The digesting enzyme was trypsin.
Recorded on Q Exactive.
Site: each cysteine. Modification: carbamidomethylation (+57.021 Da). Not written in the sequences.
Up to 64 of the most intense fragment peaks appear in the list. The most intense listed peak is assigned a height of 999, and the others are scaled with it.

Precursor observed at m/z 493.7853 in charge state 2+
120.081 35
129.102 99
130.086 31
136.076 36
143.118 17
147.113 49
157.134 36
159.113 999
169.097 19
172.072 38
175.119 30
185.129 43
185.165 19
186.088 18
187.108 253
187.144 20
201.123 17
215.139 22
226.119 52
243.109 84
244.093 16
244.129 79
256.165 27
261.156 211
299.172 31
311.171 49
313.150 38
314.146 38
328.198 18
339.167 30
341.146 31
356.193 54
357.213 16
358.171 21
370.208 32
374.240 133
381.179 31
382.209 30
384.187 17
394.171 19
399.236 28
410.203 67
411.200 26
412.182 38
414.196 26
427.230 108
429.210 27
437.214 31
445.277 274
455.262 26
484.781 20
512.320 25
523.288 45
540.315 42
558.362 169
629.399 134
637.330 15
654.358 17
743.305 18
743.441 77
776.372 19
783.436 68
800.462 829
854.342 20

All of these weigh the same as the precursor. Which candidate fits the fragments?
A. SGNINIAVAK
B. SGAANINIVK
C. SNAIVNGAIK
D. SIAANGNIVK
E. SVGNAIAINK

E - SVGNAIAINK.

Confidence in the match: confident, 99%
Peak labels: 159.113 a2; 800.462 y8; 445.277 y4; 187.108 b2; 261.156 y2; 558.362 y5; 629.399 y6; 374.240 y3; 129.102 y1-18; 243.109 int. GNA; 244.129 b3; 743.441 y7; 783.436 y8-17; 356.193 int. GNAI; 226.119 b3-18; 147.113 y1; 185.129 int. AI; 412.182 b5-17; 172.072 int. GN; 157.134 int. AI-28; 370.208 int. NAIA; 341.146 b4-17; 299.172 int. NAI; 130.086 y1-17; 256.165 int. AIA; 429.210 b5; 411.200 b5-18; 358.171 b4; 484.781 precursor-18(2+); 169.097 b2-18; 186.088 int. NA; 357.213 y3-17